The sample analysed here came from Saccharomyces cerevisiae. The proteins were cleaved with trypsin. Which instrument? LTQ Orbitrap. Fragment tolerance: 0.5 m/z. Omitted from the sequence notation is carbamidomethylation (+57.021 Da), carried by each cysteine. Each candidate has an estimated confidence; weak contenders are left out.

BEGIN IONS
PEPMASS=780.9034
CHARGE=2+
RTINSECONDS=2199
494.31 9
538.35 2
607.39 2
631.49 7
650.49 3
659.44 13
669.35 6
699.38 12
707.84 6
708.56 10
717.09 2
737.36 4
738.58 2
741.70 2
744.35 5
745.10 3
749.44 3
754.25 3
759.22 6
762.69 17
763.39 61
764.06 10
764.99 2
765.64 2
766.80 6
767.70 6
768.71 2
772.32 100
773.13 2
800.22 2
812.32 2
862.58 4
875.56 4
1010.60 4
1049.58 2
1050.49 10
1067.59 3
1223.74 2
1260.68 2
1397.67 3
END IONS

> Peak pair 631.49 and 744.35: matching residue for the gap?
The step is 112.86; leucine or isoleucine (L/I) has residue mass 113.08 and matches it.

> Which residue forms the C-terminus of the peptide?
That is lysine (K).

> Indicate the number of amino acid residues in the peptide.
14 residues.

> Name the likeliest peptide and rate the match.
* QDGGTNLMLHPLHK: 0.99

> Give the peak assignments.
ion	m/z
y4	494.31
y5	631.49
y12(2+)	659.44
b7-NH3	669.35
y13(2+)	717.09
y6	744.35
precursor-H2O(2+)	772.32
y7	875.56
b10-H2O	1049.58
b10-NH3	1050.49
b10	1067.59
b13-NH3	1397.67

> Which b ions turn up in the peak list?
b10.

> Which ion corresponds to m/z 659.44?
m/z 659.44 is due to y12(2+), that is, the last 12 residues (GGTNLMLHPLHK), charge 2+.